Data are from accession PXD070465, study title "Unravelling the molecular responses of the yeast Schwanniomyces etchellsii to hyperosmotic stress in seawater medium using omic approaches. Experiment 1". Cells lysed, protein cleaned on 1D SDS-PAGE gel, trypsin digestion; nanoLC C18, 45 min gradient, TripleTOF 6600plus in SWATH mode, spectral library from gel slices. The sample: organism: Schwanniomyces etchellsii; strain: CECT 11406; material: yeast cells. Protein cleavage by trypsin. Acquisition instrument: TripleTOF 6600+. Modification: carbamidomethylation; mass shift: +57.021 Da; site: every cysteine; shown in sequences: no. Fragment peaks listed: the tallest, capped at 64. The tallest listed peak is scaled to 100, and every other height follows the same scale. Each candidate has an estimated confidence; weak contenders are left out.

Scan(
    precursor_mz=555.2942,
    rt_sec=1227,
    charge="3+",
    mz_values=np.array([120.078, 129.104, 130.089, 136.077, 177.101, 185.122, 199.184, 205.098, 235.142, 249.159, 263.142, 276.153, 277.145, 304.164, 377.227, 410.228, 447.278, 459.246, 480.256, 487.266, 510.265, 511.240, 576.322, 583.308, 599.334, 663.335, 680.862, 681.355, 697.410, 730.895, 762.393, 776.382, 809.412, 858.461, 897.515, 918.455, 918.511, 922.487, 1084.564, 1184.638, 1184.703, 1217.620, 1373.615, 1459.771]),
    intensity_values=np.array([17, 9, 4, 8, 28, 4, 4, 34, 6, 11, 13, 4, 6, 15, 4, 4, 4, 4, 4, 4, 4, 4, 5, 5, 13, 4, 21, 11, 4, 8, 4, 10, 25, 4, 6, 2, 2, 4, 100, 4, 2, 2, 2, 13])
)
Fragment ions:
120.078: imm F
136.077: imm Y
177.101: a2
205.098: b2
276.153: y2
304.164: b3
487.266: y12^3
583.308: y5-H2O
599.334: y10^2
680.862: y11^2
858.461: y7
1084.564: y9
1459.771: y12
What it could be: {"GFVYIPETRPIDEK": "strong"}
Molecular formula: C77H118N18O23; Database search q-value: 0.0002